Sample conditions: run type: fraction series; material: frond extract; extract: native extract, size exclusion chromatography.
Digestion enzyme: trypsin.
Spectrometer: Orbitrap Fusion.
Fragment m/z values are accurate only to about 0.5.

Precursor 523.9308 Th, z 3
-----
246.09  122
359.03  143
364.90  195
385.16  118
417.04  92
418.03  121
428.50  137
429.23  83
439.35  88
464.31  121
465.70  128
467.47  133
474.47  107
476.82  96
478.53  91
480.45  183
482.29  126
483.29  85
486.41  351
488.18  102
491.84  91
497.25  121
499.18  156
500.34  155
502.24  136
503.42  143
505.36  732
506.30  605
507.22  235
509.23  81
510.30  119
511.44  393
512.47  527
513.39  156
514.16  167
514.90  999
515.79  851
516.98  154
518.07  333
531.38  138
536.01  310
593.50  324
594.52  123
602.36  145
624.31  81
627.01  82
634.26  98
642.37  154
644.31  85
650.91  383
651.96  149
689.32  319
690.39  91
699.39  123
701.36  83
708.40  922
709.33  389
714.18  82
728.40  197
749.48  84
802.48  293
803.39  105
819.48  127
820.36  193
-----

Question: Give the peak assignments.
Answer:
502.24	y4
728.40	y6 +PE
486.41	y8++ +DK
536.01	y9++ +V
593.50	y10++ +D
650.91	y11++ +D
708.40	y12++ +D
505.36	y13+++ +P
385.16	b4
714.18	b7 +DVD
518.07	prec-H2O+++

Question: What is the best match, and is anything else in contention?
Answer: GPDDDVDKPEITLR [99%]

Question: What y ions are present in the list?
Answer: y4, y6, y8, y9, y10, y11, y12 and y13.

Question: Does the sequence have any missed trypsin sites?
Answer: No missed cleavages.